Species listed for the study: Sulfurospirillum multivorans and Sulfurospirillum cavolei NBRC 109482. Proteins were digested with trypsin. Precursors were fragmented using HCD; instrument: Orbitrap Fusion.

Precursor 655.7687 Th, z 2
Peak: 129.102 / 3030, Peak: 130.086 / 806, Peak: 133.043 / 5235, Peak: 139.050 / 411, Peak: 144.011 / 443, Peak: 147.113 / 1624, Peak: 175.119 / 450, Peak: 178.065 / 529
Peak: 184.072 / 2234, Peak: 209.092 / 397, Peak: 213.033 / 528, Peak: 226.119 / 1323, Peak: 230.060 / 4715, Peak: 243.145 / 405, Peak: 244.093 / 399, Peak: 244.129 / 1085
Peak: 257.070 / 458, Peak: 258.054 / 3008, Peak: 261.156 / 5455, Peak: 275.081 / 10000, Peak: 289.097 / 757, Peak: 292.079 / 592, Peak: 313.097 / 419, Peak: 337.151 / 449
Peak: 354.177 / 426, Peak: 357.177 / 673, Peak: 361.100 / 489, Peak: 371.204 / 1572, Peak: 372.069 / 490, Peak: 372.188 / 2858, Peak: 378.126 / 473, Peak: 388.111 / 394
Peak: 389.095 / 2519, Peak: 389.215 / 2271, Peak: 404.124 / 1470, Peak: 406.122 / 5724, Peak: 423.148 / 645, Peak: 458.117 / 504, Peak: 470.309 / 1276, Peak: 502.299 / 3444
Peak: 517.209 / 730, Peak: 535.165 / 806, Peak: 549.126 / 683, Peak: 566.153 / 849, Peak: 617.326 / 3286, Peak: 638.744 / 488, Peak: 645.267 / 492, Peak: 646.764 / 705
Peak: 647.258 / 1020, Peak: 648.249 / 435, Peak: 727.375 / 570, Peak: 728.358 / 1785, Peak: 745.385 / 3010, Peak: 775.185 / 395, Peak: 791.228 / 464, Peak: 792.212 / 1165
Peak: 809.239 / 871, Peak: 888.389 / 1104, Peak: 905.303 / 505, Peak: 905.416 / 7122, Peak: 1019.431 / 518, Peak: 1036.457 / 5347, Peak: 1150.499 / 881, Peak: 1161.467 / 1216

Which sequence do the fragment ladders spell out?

The precursor m/z of 655.7687 at charge 2+ translates to a neutral mass of 1309.523 Da.

y series, read from the C-terminus, starting from water plus a proton (19.018):
y1 147.113: +128.095 = K
y2 261.156: +114.043 = N
y3 389.215: +128.059 = Q
y4 502.299: +113.084 = L/I
y5 617.326: +115.027 = D
y6 745.385: +128.059 = Q
y7 905.416: +160.031 = C(+57.02)
y8 1036.457: +131.041 = M
y9 1150.499: +114.042 = N
Mass difference, last y ion to MH+: 160.03 = C(+57.02)

b ladder from the N-terminus, baseline proton = 1.007:
b2 275.081: +274.074 = maybe C(+57.02) + N; order not shown
b3 406.122: +131.041 = M
b4 566.153: +160.031 = C(+57.02)
b6 809.239: +243.086 = maybe D + Q, or E + N, or G + W; order not shown

We match the spectrum to C[Carbamidomethyl]NMC[Carbamidomethyl]QDLQNK, calculated mass 1309.521 Da. The mass differences alone cannot distinguish L from I.

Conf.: near certain
Fragment annotation: 275.081: b2 | 905.416: y7 | 406.122: b3 | 261.156: y2 | 1036.457: y8 | 133.043: a1 | 502.299: y4 | 617.326: y5 | 129.102: y1-H2O | 745.385: y6 | 258.054: b2-NH3 | 372.188: y3-NH3 | 389.095: b3-NH3 | 389.215: y3 | 728.358: y6-NH3 | 147.113: y1 | 371.204: y3-H2O | 404.124: int(C[Carbamidomethyl]QD) | 792.212: b6-NH3 | 888.389: y7-NH3 | 244.129: y2-NH3 | 647.258: p-NH3++ | 1150.499: y9 | 809.239: b6 | 566.153: b4 | 130.086: y1-NH3 | 535.165: int(MC[Carbamidomethyl]QD) | 289.097: int(C[Carbamidomethyl]Q) | 517.209: int(C[Carbamidomethyl]QDL) | 646.764: p-H2O++ | 549.126: b4-NH3 | 357.177: int(QDL) | 292.079: int(MC[Carbamidomethyl]) | 727.375: y6-H2O | 1019.431: y8-NH3 | 905.303: b7-NH3 | 378.126: a3 | 791.228: b6-H2O | 257.070: b2-H2O | 243.145: y2-H2O | 244.093: int(QD) | 388.111: b3-H2O